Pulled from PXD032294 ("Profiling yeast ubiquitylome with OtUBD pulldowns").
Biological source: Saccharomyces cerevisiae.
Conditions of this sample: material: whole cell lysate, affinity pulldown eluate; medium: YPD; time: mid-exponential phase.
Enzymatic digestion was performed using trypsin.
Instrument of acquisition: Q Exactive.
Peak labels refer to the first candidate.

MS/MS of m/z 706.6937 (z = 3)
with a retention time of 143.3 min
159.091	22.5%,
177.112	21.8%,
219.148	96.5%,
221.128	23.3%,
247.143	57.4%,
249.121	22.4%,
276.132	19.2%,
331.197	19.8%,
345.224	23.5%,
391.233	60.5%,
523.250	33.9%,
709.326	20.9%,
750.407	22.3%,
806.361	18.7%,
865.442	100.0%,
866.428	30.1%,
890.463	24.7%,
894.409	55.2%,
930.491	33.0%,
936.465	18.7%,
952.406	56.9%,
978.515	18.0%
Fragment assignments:
y3	391.233
y7	750.407
y8	865.442
y9	978.515
y17^2	936.465
b2	247.143
a2	219.148
int(PPDNV)	523.250
int(PPDNVW)	709.326
Imm-W	159.091
Shortlist:
#1 VFPPDNVWNALDGSSKPFK | 90%
Chemical formula: C99H144N24O28
Theoretical neutral mass: 2117.0582 Da
Intensity explained: 56%
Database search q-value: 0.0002
Source protein: Arrestin-related trafficking adapter 10 (ART10, P18634)
Location: 86-104
Neutral mass: 2117.059 Da
Residues the ladder does not order: V1-F2, P3-A10, G13-K16, P17-K19